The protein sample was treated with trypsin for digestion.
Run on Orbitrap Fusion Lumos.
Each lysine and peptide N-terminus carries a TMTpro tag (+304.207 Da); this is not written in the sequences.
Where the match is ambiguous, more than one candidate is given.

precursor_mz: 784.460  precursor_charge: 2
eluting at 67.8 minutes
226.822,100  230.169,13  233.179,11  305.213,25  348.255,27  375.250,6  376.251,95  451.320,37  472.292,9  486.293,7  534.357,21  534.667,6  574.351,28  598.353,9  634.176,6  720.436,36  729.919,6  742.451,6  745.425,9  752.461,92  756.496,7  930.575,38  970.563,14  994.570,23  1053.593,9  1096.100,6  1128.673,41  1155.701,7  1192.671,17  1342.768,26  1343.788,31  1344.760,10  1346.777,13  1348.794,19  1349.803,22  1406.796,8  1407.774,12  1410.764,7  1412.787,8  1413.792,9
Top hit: APTPLWM(+15.99)K
Probability correct: 0.95
Calculated monoisotopic mass: 1566.9089 Da
Explained intensity: 58%
Bond coverage: 4 of 7
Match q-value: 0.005
Peak labels: whole tag = 305.213, a1 = 348.255, b1 = 376.251, y1 = 451.320, y2-CH4SO = 534.357, b3 = 574.351, y2 = 598.353, y3-CH4SO = 720.436, precursor-CH4SO++ = 752.461, y5-CH4SO = 930.575, b6 = 970.563, y5 = 994.570, y7-CH4SO = 1128.673, y7 = 1192.671